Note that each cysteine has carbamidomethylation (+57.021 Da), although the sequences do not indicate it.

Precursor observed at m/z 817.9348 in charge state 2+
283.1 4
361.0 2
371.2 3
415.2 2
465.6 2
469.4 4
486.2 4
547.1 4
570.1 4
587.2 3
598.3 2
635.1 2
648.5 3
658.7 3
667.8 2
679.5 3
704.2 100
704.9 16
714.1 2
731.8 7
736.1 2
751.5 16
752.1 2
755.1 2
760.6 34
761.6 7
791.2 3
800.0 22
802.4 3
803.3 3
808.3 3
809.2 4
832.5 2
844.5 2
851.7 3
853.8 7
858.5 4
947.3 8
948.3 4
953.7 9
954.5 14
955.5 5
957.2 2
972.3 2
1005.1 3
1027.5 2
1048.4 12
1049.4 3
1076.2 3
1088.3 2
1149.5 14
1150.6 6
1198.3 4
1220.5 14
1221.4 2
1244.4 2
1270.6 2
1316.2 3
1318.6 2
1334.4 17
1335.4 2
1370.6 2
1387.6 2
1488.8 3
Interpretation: DGKNATTDALTSVLTK
Assignment confidence: almost certain
Modifications: none | Molecular formula: C68H119N19O27 | Calculated mass: 1633.8523 Da | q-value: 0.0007 | Taxon: Homo sapiens | Neutral mass: 1633.855 Da | Order taken from the database: A9-T11, S12-V13, T15-K16
Explained peaks:
283.1 → b3-H2O
361.0 → y3
486.2 → b5
547.1 → y5
570.1 → b6-NH3
587.2 → b6
667.8 → y13²⁺
731.8 → y14²⁺
751.5 → y15-H2O²⁺
760.6 → y15²⁺
803.3 → b8
832.5 → y8
947.3 → y9
948.3 → y9 iso1
1048.4 → y10
1049.4 → y10 iso1
1088.3 → b11
1149.5 → y11
1150.6 → y11 iso1
1220.5 → y12
1221.4 → y12 iso1
1334.4 → y13
1335.4 → y13 iso1
1370.6 → b14-NH3
1387.6 → b14

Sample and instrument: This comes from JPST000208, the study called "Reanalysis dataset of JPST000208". Source organism: Homo sapiens. Conditions of this sample: material: cultured cells; health: colorectal cancer; mixed cell lines: SW480 (non-metastatic) and SW620 (metastatic). For digestion, trypsin was used. Spectrometer: LTQ Orbitrap Velos. The fragment scans are low resolution (about ±0.5 m/z).